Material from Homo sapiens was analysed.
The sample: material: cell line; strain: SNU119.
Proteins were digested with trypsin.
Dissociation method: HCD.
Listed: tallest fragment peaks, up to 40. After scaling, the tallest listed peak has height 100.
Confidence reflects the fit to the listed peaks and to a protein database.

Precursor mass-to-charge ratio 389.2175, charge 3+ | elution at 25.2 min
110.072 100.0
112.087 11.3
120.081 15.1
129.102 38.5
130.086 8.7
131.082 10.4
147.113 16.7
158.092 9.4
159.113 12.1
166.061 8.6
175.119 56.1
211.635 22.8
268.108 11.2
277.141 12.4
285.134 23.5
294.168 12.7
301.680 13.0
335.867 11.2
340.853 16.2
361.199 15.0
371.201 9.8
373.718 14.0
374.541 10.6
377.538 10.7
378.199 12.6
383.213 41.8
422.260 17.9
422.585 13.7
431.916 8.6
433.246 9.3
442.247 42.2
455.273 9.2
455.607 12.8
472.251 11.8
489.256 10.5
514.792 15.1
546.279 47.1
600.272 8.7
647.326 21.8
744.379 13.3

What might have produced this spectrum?
HRKPTGQWR
Probability: 99%

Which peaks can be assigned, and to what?
y1 +R: 175.119
y2 +W: 361.199
y3 +Q: 489.256
y4 +G: 546.279
y5 +T: 647.326
y6 +P: 744.379
y8^2+ +RK: 514.792
b2 +HR: 294.168
b3 +K: 422.260
b3^2+: 211.635
y1-NH3: 158.092
b2-NH3: 277.141
b5-H2O^2+: 301.680
p-H2O^3+: 383.213
imm H: 110.072
imm R-NH3: 112.087